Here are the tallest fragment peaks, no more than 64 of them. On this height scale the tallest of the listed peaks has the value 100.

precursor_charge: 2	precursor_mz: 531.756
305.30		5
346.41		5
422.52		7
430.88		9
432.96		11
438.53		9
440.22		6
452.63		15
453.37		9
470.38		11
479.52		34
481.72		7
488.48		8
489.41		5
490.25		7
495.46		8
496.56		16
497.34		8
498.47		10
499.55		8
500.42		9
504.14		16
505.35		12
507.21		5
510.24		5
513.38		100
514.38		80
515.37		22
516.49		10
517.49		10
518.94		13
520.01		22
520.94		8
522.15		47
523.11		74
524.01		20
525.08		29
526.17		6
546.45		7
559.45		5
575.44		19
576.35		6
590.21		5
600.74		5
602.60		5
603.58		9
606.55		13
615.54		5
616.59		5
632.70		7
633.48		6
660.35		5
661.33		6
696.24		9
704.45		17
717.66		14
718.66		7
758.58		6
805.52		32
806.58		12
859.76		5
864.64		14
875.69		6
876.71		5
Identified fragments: y4 (504.14); y5 +A (575.44); y6 +E (704.45); y7 +T (805.52); y9²⁺ +SV (496.56); b5 (488.48); b6 +A (559.45); b5-H2O (470.38); parent-H2O²⁺ (523.11); y5 13C (576.35); y7 13C (806.58)
Rank 1: ASVTEAEEAR, confident, 99%
Elemental formula: C42H71N13O19 | Cleavages seen: 5 of 9 | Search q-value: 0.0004 | Residues whose order the peaks leave open: S2-V3, E7-R10

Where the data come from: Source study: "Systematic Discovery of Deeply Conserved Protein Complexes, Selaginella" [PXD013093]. Species sampled: Selaginella moellendorffii. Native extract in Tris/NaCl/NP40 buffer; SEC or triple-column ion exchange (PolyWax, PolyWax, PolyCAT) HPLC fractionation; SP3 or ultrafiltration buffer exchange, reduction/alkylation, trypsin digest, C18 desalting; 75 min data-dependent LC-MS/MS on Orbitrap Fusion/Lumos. Sample conditions: run type: fraction series; material: green tissue; extract: native protein extract, size exclusion chromatography; fraction: SEC fraction 05. Protease: trypsin. The measurements were made on Orbitrap Fusion Lumos. Fragments were measured at unit resolution, so match them within 0.5 m/z.